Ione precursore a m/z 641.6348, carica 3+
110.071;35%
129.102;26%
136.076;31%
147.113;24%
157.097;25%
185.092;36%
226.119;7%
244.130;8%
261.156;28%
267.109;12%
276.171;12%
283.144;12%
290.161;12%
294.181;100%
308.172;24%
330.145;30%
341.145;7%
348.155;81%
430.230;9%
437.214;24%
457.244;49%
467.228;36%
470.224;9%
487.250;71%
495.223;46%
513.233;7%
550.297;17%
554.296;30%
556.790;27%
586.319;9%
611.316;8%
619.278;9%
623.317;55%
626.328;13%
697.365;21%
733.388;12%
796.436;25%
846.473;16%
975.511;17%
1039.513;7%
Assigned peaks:
ion	m/z
y6	619.278
imm H	110.071
Best match: DFVHLSHSMLHGDGTNR (confidence 0.60) or QETSTGEEGPASPSLASFK (confidence 0.10)
Likely interfering peptide: GIHELFVPENK, charge 2, m/z 641.85; its peaks: y1 147.113, y2 261.156, b3 308.172, b4 437.214, y4 487.250, b5 550.297, y5 586.319, b6 697.365, y6 733.388, b7 796.436, y7 846.473, y8 975.511

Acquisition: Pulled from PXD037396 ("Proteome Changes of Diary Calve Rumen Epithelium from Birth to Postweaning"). The sample derives from Bos taurus. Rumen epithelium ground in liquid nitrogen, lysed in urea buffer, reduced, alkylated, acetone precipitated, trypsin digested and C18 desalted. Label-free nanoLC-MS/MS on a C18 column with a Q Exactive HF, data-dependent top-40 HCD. Conditions of this sample: strain: Holstein; material: rumen epithelium. For digestion, trypsin was used. Instrument and fragmentation method: Q Exactive HF, HCD.